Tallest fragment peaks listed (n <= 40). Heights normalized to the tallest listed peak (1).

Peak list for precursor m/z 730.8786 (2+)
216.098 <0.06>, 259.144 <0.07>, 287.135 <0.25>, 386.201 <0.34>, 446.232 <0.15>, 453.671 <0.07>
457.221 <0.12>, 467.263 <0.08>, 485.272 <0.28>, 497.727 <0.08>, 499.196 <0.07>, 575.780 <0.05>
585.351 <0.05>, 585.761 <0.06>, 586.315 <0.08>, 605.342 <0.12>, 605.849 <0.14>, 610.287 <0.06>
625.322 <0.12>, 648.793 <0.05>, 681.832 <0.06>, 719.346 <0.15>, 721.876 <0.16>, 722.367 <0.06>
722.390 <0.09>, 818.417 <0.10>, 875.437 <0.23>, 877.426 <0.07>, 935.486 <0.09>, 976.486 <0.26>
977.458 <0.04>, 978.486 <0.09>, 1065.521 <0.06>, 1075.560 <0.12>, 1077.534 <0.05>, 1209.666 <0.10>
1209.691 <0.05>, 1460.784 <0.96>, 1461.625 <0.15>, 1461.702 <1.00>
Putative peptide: NTAVVTGVC(cam)LANNK
Conf.: 0.99
Calculated monoisotopic mass: 1459.7453 Da; Precursor mass error: -1.8 ppm; Cleavages seen: 8 of 13; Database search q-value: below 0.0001; Source protein: Prepilin-type N-terminal cleavage/methylation domain-containing protein (Amuc_1524, B2ULF8); Taxon: Akkermansia muciniphila; Order not shown by the fragments: N1-T2, C9-L10, A11-K14
Matched peaks: y4 (446.232), y6 +C(cam)L (719.346), y7 +V (818.417), y8 +G (875.437), y9 +T (976.486), y10 +V (1075.560), b2 +NT (216.098), b3 +A (287.135), b4 +V (386.201), b5 +V (485.272), b6 +T (586.315), b5-18 (467.263), b7-18 (625.322), a3 (259.144), prec-18(2+) (721.876), prec-17(2+) (722.367)

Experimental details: Sample source (organism): Akkermansia muciniphila ATCC BAA-835. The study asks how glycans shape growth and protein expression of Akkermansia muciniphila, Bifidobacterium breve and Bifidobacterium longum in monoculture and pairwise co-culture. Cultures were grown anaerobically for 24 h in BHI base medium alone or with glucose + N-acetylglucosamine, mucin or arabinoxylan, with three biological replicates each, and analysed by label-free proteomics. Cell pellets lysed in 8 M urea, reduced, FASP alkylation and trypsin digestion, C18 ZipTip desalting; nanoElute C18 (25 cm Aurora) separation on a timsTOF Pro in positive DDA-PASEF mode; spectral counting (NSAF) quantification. Conditions of this sample: strain: ATCC BAA-835; treatment: monoculture; medium: BHI base medium; material: cell pellet; time: 24 h. The proteins were cleaved with trypsin. The mass spectrometer was timsTOF Pro.